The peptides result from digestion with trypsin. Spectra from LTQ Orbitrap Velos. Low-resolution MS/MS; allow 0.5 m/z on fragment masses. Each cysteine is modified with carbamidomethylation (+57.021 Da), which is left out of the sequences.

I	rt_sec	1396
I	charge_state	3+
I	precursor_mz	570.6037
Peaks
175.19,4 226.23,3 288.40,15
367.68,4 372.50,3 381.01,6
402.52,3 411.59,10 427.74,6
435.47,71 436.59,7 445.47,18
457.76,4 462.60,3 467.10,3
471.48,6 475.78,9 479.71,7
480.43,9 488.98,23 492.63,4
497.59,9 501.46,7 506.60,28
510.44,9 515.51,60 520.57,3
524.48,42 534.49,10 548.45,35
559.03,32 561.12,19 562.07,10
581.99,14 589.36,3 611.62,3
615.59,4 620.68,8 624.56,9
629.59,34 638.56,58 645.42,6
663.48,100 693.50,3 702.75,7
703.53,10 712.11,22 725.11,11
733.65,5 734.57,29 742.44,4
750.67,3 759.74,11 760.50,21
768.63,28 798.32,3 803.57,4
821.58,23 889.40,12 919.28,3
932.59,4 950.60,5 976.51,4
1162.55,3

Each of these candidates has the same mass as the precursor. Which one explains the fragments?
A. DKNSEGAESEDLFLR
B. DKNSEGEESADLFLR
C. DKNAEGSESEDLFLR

Best fit: B

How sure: 99%
What each peak is: 175.19 (y1) | 226.23 (b2-H2O) | 288.40 (y2) | 381.01 (b7^2) | 411.59 (y7^2) | 435.47 (y3) | 436.59 (y3 iso1) | 445.47 (b8^2 or b4) | 475.78 (y8^2) | 488.98 (b9^2) | 515.51 (b10-H2O^2) | 524.48 (b10^2) | 548.45 (y4) | 581.99 (b11^2) | 624.56 (y11-H2O^2) | 629.59 (b12-H2O^2) | 638.56 (b12^2) | 645.42 (y5-H2O) | 663.48 (y5) | 712.11 (b13^2) | 725.11 (y13-H2O^2) | 734.57 (y6) | 742.44 (b7-H2O) | 759.74 (b14-H2O^2) | 760.50 (b7) | 768.63 (b14^2) | 798.32 (y14^2) | 803.57 (y7-H2O) | 821.58 (y7) | 889.40 (b8) | 932.59 (y8-H2O) | 950.60 (y8) | 976.51 (b9) | 1162.55 (b11)